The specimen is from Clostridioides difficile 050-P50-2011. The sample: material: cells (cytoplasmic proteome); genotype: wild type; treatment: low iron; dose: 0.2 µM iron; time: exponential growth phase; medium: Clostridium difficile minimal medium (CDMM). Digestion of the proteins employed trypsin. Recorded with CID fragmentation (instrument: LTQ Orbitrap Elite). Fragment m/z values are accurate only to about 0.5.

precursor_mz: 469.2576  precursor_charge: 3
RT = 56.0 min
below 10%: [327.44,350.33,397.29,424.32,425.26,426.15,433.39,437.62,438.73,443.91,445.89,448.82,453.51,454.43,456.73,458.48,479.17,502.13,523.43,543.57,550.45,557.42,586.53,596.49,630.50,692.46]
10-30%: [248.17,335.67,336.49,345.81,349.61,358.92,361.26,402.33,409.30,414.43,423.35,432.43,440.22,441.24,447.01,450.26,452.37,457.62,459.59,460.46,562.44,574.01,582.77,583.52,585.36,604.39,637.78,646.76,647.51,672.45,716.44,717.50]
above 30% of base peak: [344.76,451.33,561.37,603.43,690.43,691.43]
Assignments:
248.17,y2+ +TK
361.26,y3+ +I
432.43,y4+ +A
561.37,y5+ +E
690.43,y6+ +E
402.33,y7++ +I
582.77,y10++ +MET
603.43,b5+
716.44,b6+ +I
358.92,b6++
423.35,b7++ +E
523.43,b9++ +EA
630.50,b11++ +IT
443.91,y8-H2O++
585.36,b5-H2O+
562.44,y5+ isotope
691.43,y6+ isotope
717.50,b6+ isotope
Hits:
#1 IKMETIEEAITK - very strong
Calculated mass: 1404.7534 Da
Share of listed intensity explained: 40%